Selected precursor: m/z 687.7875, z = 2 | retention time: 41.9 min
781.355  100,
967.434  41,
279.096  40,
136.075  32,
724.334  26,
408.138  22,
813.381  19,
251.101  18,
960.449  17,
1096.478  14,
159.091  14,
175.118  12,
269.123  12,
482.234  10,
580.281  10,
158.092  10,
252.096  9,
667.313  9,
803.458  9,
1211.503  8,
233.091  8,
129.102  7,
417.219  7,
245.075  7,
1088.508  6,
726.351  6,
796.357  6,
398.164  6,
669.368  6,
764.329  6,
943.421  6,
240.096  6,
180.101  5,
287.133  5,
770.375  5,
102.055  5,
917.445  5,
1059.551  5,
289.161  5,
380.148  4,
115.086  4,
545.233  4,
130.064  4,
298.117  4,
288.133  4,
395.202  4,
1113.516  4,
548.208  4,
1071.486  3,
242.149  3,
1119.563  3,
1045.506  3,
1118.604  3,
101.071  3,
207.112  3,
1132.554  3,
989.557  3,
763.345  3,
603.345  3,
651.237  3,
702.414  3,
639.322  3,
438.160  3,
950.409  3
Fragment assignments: y1 +R = 175.118, y2 +N = 289.161, y3 +Q = 417.219, y4 +Y = 580.281, y5 +S = 667.313, y6 +G = 724.334, y7 +G = 781.355, y8 +W = 967.434, y9 +E = 1096.478, y10 +D = 1211.503, b2 +YD = 279.096, b3 +E = 408.138, b5 +WG = 651.237, y1-NH3 = 158.092, y7-H2O = 763.345, y7-NH3 = 764.329, y8-NH3 = 950.409, a2 = 251.101, internal DE = 245.075, Q immonium = 101.071, E immonium = 102.055, Y immonium = 136.075, W immonium = 159.091
Candidates:
1. YDEWGGSYQNR (high)
Mods: none | Chemical formula: C60H79N17O21 | Calculated monoisotopic mass: 1373.5636 Da | Error: -2.3 ppm | Share of listed intensity explained: 63% | Backbone bonds with an ion: 10 of 10 | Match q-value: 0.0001 | Organism: Vibrio cholerae | Precursor neutral mass: 1373.560 Da | Stretches of unproven order: none

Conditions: The sample is from Vibrio cholerae O1 biovar El Tor str. N16961. The sample: material: cell lysate immunoprecipitate; genotype: wild type with SPA-tagged vcdP over-expression plasmid; treatment: anti-FLAG pull-down; medium: LB; time: mid-log phase. The digesting enzyme was trypsin. Measured on Q Exactive Plus (HCD).